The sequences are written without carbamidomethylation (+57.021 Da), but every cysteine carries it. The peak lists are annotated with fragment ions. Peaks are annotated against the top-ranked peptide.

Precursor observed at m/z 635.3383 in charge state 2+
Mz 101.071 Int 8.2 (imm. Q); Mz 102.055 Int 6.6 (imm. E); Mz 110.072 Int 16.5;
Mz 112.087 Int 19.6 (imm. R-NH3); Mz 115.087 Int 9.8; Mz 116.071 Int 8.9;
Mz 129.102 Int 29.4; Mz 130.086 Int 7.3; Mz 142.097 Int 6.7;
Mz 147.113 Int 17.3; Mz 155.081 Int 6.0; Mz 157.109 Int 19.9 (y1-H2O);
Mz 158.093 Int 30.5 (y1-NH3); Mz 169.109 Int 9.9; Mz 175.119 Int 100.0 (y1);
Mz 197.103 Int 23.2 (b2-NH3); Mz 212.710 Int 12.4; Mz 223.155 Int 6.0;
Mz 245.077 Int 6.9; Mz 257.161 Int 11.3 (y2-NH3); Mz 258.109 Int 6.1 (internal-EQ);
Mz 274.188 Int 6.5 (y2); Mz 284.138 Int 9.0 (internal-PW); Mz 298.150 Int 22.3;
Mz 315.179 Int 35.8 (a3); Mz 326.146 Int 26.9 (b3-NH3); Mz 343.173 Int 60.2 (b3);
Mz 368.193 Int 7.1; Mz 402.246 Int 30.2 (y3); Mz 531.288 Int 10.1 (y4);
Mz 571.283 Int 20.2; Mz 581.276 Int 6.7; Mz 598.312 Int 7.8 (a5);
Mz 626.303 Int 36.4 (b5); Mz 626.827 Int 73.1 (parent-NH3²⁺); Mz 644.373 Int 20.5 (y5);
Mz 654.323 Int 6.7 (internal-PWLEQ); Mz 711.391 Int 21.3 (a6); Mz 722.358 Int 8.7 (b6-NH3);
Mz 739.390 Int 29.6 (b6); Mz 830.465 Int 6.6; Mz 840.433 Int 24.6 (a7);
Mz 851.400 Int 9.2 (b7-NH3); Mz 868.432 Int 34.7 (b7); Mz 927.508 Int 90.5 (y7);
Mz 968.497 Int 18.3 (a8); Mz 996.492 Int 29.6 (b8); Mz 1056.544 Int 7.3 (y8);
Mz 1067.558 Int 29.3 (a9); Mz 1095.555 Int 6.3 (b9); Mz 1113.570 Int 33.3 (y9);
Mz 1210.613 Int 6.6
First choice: RGEPWLEQVR
Match probability: 0.99
Formula: C56H88N18O16; Matched intensity: 81%; Bond coverage: 8 of 9; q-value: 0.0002; Measured neutral mass: 1268.662 Da

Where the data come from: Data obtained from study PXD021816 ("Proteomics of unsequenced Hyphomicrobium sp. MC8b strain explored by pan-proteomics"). The biological material was derived from Hyphomicrobium sp. MC8b. Conditions of this sample: strain: MC8b; material: cells; medium: mineral minimal medium; time: exponential phase; genome: PRJEB40967. Digest: trypsin. These spectra were measured on Q Exactive HF.